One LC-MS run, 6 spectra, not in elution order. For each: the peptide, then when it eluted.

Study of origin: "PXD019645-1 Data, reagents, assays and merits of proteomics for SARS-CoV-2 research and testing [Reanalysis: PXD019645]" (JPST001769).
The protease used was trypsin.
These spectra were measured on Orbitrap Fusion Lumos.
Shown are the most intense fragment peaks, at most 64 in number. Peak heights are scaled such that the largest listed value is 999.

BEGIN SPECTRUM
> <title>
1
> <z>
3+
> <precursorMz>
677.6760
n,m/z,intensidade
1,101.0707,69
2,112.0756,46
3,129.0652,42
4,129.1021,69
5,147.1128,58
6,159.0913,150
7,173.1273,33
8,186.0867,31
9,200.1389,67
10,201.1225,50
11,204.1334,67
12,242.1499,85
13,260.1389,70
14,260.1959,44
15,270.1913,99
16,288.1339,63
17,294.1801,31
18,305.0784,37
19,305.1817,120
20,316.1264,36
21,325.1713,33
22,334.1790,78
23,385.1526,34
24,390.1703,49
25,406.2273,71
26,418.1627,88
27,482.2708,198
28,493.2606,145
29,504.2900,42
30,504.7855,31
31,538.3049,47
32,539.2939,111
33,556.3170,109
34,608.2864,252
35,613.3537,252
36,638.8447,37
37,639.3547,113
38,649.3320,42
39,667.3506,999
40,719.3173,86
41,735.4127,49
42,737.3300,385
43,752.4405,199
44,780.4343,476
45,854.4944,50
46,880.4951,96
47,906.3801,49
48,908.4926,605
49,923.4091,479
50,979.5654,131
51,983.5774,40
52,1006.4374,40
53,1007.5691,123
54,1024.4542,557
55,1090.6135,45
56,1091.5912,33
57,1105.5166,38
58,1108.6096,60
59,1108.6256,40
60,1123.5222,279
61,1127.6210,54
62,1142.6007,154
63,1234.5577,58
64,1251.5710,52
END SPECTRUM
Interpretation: RLPDGQLQVTWEDSTTGK 99%
Peak identities: b6+ = 667.3506, b8+ = 908.4926, y9+ = 1024.4542, y8+ = 923.4091, b7+ = 780.4343, y7+ = 737.3300, y10+ = 1123.5222, y6+ = 608.2864, a7+ = 752.4405, b4+ = 482.2708, W immonium = 159.0913, y5+ = 493.2606, a9+ = 979.5654, b9+ = 1007.5691, y3+ = 305.1817, a6+ = 639.3547, b5+ = 539.2939, b2+ = 270.1913, a8+ = 880.4951, y7-H2O+ = 719.3173, internal-QL = 242.1499, b6++ = 334.1790, y4+ = 406.2273, internal-TW-CO = 260.1389, y1-H2O+ = 129.1021, Q immonium = 101.0707, y2+ = 204.1334, internal-TW = 288.1339, b10+ = 1108.6096, y1+ = 147.1128, y11-NH3+ = 1234.5577, y11+ = 1251.5710, internal-VT = 201.1225, y8-NH3+ = 906.3801, b9++ = 504.2900, y9-H2O+ = 1006.4374, y10-H2O+ = 1105.5166, b11-H2O++ = 638.8447, internal-WE = 316.1264, b10-NH3+ = 1091.5912, b6-H2O++ = 325.1713, internal-VT-CO = 173.1273, internal-GQ = 186.0867
Recorded at 9.6 min

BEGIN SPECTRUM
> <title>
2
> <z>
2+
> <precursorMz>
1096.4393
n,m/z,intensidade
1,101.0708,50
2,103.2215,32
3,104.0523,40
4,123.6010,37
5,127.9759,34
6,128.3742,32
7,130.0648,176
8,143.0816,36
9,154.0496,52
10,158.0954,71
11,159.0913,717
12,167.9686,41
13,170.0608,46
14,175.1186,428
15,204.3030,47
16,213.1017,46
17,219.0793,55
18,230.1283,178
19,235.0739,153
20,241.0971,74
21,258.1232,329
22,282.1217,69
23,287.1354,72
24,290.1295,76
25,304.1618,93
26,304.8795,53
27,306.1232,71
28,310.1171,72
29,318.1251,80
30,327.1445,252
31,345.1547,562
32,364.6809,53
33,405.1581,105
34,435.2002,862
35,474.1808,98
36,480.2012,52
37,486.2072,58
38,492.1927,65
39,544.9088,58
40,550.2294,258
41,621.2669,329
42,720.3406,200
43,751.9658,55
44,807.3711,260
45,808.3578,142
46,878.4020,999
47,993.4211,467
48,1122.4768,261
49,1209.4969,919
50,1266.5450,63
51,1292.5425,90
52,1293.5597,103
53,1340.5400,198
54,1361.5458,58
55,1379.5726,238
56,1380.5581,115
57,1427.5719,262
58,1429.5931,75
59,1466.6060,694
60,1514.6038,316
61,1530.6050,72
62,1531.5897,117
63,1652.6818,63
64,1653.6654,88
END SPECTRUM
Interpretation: WASM[Oxidation]WSSMSEDASVADMER 99%
Peak identities: y8+ = 878.4020, y11+ = 1209.4969, y3+ = 435.2002, W immonium = 159.0913, b3+ = 345.1547, y9+ = 993.4211, y1+ = 175.1186, y5+ = 621.2669, b2+ = 258.1232, y14+ = 1514.6038, y13+ = 1427.5719, y10+ = 1122.4768, y7+ = 807.3711, y4+ = 550.2294, b3-H2O+ = 327.1445, y6+ = 720.3406, y12+ = 1340.5400, a2+ = 230.1283, internal-SM[Oxidation] = 235.0739, b4-H2O+ = 474.1808, y2+ = 304.1618, y2-NH3+ = 287.1354, y1-NH3+ = 158.0954, b4+ = 492.1927, internal-SM = 219.0793, M immonium = 104.0523
Recorded at 12.1 min

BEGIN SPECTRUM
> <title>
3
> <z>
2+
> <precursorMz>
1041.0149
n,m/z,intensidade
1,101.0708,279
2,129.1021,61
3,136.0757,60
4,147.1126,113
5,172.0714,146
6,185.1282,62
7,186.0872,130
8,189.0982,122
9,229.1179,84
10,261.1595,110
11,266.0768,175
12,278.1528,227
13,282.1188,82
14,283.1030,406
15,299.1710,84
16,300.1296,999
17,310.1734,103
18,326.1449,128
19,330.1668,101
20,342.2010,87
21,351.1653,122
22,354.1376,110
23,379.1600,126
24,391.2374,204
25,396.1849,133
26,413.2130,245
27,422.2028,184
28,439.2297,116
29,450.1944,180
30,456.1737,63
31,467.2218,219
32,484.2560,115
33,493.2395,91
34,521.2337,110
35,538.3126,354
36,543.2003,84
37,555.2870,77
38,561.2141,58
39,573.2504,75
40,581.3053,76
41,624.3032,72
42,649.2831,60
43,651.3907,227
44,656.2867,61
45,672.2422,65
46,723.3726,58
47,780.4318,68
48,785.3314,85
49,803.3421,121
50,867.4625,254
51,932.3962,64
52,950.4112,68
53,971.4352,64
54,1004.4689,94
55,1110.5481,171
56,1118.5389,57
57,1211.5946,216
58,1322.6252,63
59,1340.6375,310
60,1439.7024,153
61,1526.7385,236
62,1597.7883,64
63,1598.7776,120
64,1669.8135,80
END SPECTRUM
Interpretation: NGQLAASVETAGDSELFLMK 99%
Peak identities: b3+ = 300.1296, b3-NH3+ = 283.1030, y12+ = 1340.6375, Q immonium = 101.0708, y7+ = 867.4625, b4+ = 413.2130, y14+ = 1526.7385, y2+ = 278.1528, y5+ = 651.3907, b5-NH3+ = 467.2218, y11+ = 1211.5946, y3+ = 391.2374, y10+ = 1110.5481, y13+ = 1439.7024, b2+ = 172.0714, b4-NH3+ = 396.1849, internal-GQ = 186.0872, b5+ = 484.2560, y1+ = 147.1126, internal-LF = 261.1595, internal-VET = 330.1668, internal-GQL = 299.1710, internal-VE = 229.1179, b3-H2O+ = 282.1188, b6+ = 555.2870, b7-H2O+ = 624.3032, y6+ = 780.4318, y15+ = 1597.7883, y12-H2O+ = 1322.6252, internal-LA = 185.1282, y1-H2O+ = 129.1021, b8-H2O+ = 723.3726
Recorded at 13.7 min

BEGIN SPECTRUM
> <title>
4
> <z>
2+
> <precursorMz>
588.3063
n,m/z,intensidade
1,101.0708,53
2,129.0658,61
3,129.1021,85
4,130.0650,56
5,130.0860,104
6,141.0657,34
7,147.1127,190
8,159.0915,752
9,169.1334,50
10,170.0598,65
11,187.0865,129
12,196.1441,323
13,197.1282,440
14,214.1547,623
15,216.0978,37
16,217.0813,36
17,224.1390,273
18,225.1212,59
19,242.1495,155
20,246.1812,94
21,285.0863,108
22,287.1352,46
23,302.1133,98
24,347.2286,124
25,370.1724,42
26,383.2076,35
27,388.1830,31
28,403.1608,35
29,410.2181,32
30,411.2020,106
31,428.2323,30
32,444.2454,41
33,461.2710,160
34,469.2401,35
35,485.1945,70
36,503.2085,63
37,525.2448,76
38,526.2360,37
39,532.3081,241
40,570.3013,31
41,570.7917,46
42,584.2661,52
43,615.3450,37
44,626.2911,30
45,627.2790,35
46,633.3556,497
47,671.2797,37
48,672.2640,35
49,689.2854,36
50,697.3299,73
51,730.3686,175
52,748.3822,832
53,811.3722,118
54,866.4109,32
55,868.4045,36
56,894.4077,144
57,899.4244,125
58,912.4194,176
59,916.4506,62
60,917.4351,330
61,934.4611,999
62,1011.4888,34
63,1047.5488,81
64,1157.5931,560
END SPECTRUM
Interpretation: QLWDTANTVK 99%
Peak identities: y8+ = 934.4611, y7+ = 748.3822, W immonium = 159.0915, a2+ = 214.1547, y6+ = 633.3556, y8-NH3+ = 917.4351, b2-H2O+ = 224.1390, y5+ = 532.3081, y1+ = 147.1127, b8-H2O+ = 912.4194, y7-H2O+ = 730.3686, y4+ = 461.2710, b2+ = 242.1495, y3+ = 347.2286, b7-H2O+ = 811.3722, b3-NH3+ = 411.2020, y1-NH3+ = 130.0860, internal-WD = 302.1133, y2+ = 246.1812, y1-H2O+ = 129.1021, y9+ = 1047.5488, b4-H2O+ = 525.2448, b6-H2O+ = 697.3299, y8-H2O+ = 916.4506, b2-NH3+ = 225.1212, a1+ = 101.0708, internal-TAN = 287.1352, y4-NH3+ = 444.2454, y6-H2O+ = 615.3450, internal-NT = 216.0978, internal-DT = 217.0813, internal-WDT = 403.1608, b5-NH3+ = 627.2790, b9-H2O+ = 1011.4888, b3-H2O+ = 410.2181, internal-TANT = 388.1830, b5-H2O+ = 626.2911, b3+ = 428.2323
Recorded at 8.5 min

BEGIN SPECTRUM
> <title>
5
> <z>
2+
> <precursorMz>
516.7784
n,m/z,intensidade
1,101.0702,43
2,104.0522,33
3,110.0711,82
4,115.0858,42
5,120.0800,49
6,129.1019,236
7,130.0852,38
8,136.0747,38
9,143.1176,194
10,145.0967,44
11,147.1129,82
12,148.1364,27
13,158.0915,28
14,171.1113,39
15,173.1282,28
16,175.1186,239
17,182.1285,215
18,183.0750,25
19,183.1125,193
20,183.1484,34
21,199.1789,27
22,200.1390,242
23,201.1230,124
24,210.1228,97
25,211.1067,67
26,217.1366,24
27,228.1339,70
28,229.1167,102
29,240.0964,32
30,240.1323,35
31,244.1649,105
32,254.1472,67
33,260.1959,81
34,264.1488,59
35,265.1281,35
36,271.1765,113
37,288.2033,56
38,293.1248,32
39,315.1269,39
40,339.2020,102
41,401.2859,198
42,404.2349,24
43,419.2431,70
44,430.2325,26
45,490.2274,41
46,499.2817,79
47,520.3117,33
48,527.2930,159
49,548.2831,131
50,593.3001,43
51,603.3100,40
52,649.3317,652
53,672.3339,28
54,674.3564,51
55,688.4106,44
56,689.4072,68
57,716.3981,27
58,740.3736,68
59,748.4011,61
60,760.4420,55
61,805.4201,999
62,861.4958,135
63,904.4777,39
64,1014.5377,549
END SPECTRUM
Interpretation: QVGVTEMLR 99%
Peak identities: y7+ = 805.4201, y5+ = 649.3317, a2+ = 200.1390, y1+ = 175.1186, internal-VT-H2O = 183.1125, y4+ = 548.2831, internal-VT = 201.1230, y2-NH3+ = 271.1765, b2-H2O+ = 210.1228, y3+ = 419.2431, b2+ = 228.1339, b2-NH3+ = 211.1067, y6+ = 748.4011, y2+ = 288.2033, a1+ = 101.0702, M immonium = 104.0522, y1-NH3+ = 158.0915, internal-VT-CO = 173.1282
Recorded at 8.8 min

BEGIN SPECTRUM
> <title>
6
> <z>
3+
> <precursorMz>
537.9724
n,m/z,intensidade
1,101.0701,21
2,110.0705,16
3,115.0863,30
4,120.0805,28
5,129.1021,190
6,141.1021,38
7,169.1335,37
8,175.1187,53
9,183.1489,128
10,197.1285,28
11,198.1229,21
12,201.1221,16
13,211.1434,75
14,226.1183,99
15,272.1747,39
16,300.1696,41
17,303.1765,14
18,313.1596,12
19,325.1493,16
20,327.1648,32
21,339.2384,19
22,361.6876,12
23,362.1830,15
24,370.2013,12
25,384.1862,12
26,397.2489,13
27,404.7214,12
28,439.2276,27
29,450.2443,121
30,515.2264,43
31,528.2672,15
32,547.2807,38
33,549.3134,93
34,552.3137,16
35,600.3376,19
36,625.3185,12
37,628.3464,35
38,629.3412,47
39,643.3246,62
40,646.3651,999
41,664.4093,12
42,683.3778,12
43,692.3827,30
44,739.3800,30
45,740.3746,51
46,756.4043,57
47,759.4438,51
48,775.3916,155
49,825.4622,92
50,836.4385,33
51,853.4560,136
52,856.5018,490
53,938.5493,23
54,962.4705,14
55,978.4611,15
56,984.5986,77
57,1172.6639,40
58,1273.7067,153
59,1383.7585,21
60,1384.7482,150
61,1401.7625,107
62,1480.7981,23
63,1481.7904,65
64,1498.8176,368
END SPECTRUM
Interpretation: LPQTGMKPLPVFQR 99%
Peak identities: y5+ = 646.3651, y7+ = 856.5018, y13+ = 1498.8176, y11+ = 1273.7067, y12-NH3+ = 1384.7482, b8+ = 853.4560, a2+ = 183.1489, y3+ = 450.2443, y12+ = 1401.7625, internal-PQ = 226.1183, y4+ = 549.3134, a8+ = 825.4622, y8+ = 984.5986, b2+ = 211.1434, y13-NH3+ = 1481.7904, internal-PQTGMK = 643.3246, b7+ = 756.4043, y1+ = 175.1187, y6+ = 759.4438, y5-NH3+ = 629.3412, internal-PQTGM = 515.2264, y10+ = 1172.6639, internal-PV-CO = 169.1335, y11-H2O++ = 628.3464, b8-NH3+ = 836.4385, internal-PQT = 327.1648, b7-NH3+ = 739.3800, y12-H2O++ = 692.3827, F immonium = 120.0805, internal-PV = 197.1285, y13-H2O+ = 1480.7981, Q immonium = 101.0701, y12-H2O+ = 1383.7585, internal-PQ-CO = 198.1229, internal-KPL = 339.2384, y2+ = 303.1765, internal-PQTG = 384.1862
Recorded at 9.9 min